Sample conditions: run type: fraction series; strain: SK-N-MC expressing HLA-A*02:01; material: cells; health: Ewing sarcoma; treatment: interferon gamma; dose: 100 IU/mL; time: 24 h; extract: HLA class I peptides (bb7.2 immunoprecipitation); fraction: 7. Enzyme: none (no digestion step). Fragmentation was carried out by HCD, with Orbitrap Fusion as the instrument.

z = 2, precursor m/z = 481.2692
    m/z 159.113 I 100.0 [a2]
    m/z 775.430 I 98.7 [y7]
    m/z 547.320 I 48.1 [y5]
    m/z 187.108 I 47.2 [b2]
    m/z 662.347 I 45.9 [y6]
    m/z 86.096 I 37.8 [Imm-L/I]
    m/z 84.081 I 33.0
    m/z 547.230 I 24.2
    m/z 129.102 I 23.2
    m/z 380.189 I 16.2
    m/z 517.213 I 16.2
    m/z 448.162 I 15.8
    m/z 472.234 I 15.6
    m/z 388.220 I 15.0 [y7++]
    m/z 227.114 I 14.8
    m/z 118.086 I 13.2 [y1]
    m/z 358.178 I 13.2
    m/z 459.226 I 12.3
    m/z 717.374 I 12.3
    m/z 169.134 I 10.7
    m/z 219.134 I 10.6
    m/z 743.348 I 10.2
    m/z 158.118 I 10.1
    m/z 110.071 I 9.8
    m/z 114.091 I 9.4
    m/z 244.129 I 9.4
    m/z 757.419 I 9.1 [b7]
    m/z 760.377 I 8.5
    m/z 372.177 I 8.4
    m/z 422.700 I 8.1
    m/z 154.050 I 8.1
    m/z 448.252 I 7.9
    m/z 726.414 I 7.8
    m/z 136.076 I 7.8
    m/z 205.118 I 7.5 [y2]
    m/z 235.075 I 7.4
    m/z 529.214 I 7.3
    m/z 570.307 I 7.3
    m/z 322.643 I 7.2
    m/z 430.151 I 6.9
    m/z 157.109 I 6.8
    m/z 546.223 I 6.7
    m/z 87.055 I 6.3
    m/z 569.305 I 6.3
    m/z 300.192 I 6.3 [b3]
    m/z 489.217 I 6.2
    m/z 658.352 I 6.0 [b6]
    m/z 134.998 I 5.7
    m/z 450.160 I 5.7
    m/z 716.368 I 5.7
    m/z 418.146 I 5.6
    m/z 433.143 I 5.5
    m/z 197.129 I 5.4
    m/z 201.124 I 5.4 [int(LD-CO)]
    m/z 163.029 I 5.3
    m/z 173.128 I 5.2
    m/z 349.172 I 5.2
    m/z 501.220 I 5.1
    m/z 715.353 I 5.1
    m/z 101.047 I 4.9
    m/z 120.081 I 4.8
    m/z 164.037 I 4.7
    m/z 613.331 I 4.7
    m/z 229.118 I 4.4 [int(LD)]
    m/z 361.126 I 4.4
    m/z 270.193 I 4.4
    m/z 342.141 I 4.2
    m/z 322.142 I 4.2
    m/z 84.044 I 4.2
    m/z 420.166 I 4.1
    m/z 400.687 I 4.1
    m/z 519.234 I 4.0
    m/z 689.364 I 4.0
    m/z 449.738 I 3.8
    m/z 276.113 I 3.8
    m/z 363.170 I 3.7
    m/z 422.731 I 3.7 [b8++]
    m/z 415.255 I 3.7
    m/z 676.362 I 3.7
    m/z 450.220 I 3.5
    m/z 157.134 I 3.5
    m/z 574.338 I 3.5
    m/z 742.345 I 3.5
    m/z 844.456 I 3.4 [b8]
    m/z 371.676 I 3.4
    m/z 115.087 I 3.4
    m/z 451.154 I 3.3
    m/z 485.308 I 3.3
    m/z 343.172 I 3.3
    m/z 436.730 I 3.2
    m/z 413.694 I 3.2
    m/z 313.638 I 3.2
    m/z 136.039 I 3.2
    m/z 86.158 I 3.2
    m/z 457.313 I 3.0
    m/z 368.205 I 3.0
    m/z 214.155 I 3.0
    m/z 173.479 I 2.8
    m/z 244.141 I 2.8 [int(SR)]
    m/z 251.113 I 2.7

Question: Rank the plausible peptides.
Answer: SVLDSRVSV
ID confidence: confident, 99%

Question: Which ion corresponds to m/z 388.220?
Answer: m/z 388.220 is due to y7++, that is, the last 7 residues (LDSRVSV), charge 2+.